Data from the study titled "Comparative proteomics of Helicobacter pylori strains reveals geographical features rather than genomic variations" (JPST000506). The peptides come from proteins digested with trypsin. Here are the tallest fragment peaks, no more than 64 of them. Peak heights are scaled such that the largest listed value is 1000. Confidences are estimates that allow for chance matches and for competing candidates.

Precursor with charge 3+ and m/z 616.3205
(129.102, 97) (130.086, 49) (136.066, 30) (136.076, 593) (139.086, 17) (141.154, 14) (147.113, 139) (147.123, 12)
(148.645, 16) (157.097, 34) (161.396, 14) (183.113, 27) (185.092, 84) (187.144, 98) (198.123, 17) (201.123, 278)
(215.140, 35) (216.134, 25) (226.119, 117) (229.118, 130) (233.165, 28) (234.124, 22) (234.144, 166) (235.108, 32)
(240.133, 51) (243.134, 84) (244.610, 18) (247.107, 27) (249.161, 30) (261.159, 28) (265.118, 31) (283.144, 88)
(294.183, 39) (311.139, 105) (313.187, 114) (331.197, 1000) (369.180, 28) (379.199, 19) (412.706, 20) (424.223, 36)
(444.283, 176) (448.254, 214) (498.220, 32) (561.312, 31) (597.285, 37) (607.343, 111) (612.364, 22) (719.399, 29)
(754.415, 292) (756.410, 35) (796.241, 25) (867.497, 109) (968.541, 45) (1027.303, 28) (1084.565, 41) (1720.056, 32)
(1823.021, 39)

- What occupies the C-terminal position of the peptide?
  The residue is lysine (K).

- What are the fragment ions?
  129.102 (y(1)-H2O), 130.086 (y(1)-NH3), 136.076 (immonium Y), 147.113 (y(1)), 157.097 (y(3)-H2O 2+), 185.092 (internal-PS), 187.144 (internal-TL-CO), 201.123 (a(2)), 215.140 (internal-TL), 216.134 (y(2)-H2O), 229.118 (b(2)), 233.165 (internal-LF-CO), 234.144 (y(2)), 243.134 (internal-LE), 247.107 (internal-YT-H2O), 261.159 (internal-LF), 265.118 (internal-YT), 283.144 (internal-FY-CO), 311.139 (internal-FY), 313.187 (y(3)-H2O), 331.197 (y(3)), 424.223 (internal-LFY), 444.283 (y(4)), 597.285 (b(6)-H2O), 607.343 (y(5)), 754.415 (y(6)), 867.497 (y(7)), 968.541 (y(8))

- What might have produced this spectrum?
  - VEGSLEYTTLFYIPSK, firm, 99%